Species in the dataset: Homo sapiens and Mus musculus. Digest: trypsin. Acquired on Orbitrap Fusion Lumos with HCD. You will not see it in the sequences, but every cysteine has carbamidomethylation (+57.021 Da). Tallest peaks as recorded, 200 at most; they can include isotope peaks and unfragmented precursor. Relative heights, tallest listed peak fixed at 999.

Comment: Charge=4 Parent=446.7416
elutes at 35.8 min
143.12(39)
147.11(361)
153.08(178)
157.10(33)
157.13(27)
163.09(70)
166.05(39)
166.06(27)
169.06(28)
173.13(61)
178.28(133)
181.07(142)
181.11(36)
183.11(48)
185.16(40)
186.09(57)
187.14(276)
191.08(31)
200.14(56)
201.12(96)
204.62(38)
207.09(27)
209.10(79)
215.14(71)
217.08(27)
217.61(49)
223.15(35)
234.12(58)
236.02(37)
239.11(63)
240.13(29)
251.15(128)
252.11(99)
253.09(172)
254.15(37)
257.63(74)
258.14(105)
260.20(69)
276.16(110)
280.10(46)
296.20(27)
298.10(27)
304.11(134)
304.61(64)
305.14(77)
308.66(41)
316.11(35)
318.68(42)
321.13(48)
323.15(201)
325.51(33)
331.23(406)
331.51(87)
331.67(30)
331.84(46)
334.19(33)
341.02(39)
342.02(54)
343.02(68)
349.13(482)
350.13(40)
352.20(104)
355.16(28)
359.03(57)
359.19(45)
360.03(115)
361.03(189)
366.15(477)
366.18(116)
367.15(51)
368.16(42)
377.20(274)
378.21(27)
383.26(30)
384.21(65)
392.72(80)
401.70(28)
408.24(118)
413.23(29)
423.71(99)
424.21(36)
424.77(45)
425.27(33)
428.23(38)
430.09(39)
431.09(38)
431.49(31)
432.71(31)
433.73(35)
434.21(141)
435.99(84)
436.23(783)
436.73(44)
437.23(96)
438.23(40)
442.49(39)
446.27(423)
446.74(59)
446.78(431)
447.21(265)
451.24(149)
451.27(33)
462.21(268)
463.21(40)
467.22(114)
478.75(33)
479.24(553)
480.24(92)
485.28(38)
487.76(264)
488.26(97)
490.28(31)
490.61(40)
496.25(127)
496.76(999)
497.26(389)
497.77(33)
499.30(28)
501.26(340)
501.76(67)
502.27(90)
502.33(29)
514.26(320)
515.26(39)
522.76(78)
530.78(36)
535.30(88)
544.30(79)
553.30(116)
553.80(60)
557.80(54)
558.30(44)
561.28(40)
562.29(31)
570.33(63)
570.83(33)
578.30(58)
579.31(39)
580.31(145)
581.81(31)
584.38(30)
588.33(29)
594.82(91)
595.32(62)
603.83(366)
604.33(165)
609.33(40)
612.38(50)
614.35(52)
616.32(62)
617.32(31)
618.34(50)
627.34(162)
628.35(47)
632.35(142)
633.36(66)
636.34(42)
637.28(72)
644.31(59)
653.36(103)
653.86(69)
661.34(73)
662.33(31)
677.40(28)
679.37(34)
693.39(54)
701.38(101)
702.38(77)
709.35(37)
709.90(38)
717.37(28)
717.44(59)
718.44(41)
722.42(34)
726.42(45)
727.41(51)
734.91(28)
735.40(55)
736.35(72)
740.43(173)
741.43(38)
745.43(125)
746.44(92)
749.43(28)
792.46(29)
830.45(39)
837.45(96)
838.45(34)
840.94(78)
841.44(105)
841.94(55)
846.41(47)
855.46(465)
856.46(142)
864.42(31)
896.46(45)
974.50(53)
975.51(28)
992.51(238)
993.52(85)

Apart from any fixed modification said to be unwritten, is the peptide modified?
Yes. Present: carbamylation on the N-terminus.

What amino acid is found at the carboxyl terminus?
Lysine, K.

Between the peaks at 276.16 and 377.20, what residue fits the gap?
The interval measures 101.04 and matches threonine (T), residue mass 101.05.

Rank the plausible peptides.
{"(+43.01)-HANIVTLHDIIHTEK": "85%", "other": "15%"}

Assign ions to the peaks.
496.76 → y8++
479.24 → b4
349.13 → b3-NH3
366.15 → b3
855.46 → y7
497.26 → y8++ M+1
603.83 → y10++
147.11 → y1
514.26 → y4
187.14 → internal TL-CO
377.20 → y3
462.21 → b4-NH3
487.76 → y8-H2O++
992.51 → y8
153.08 → a1
740.43 → y6
253.09 → internal HD
604.33 → y10++ M+1
627.34 → y5
451.24 → a4
181.07 → b1
856.46 → y7 M+1
251.15 → internal LH
496.25 → y4-H2O
553.30 → y9++
366.18 → internal LHD
467.22 → internal TLHD
276.16 → y2
258.14 → y2-H2O
352.20 → internal TLH
653.36 → y11++
252.11 → b2
488.26 → y8-H2O++ M+1
201.12 → internal VT
837.45 → y7-H2O
480.24 → b4 M+1
594.82 → y10-H2O++
535.30 → y14+++
331.51 → y8+++
993.52 → y8 M+1
544.30 → y9-H2O++
522.76 → b9++
257.63 → y4++
661.34 → b6-H2O
215.14 → internal TL
653.86 → y11++ M+1
239.11 → internal HT
595.32 → prec+++
173.13 → internal VT-CO
553.80 → y9++ M+1
578.30 → b5
186.09 → internal AN
974.50 → y8-H2O
367.15 → b3 M+1
183.11 → internal VT-H2O
628.35 → y5 M+1
331.84 → y8+++ M+1
359.19 → y3-H2O
368.16 → internal HTE
561.28 → b5-NH3
350.13 → b3-NH3 M+1
609.33 → y5-H2O
463.21 → b4-NH3 M+1
515.26 → y4 M+1
579.31 → b5 M+1
442.49 → prec-NH3++++
709.90 → y12++
428.23 → y7++
741.43 → y6 M+1
223.15 → internal LH-CO
722.42 → y6-H2O
838.45 → y7-H2O M+1
497.77 → y8++ M+2
451.27 → internal VTLH
334.19 → internal TLH-H2O
331.67 → b6-NH3++
975.51 → y8-H2O M+1
378.21 → y3 M+1

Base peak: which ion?
The peak at m/z 496.76 is the ion y8++, which here means the last 8 residues (HDIIHTEK), charge 2+.

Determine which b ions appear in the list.
b1, b2, b3, b4, b5 and b9.

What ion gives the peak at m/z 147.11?
m/z 147.11 is assigned as y1, that is, the last residue (K), charge 1+.